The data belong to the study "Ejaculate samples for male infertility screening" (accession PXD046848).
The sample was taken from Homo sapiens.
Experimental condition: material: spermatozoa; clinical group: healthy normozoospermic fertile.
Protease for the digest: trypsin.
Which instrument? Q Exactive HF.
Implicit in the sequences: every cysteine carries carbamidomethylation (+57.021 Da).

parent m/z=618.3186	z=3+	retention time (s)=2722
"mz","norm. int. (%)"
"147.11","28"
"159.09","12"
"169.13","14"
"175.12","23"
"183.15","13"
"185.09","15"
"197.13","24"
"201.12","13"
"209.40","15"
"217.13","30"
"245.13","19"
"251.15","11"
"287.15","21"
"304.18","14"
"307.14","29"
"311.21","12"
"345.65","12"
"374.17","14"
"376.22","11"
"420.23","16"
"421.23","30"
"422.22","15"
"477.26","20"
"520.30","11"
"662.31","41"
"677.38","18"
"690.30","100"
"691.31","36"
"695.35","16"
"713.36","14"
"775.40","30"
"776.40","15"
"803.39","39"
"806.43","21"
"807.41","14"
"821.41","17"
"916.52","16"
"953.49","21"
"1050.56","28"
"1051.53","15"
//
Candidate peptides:
1) FRPCEIPFESLTTQK: fairly high
Formula: C83H129N21O25S | Calculated mass: 1851.9189 Da | Precursor mass error: +8.1 ppm | Bond coverage: 10 of 14 | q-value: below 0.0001 | Protein: Stabilizer of axonemal microtubules 1 (SAXO1, Q8IYX7) | Measured neutral mass: 1851.934 Da | Order not fixed by the main ion series: F1-R2, C4-E5, S10-L11, T13-Q14
Ions assigned:
147.11 → y1
201.12 → b3(2+)
217.13 → internal PF-28
245.13 → internal PF
287.15 → b2-17
304.18 → b2
345.65 → b5(2+)
374.17 → internal PFE
376.22 → y3
477.26 → y4
662.31 → a5
677.38 → y6
690.30 → b5
803.39 → b6
806.43 → y7
953.49 → y8
1050.56 → y9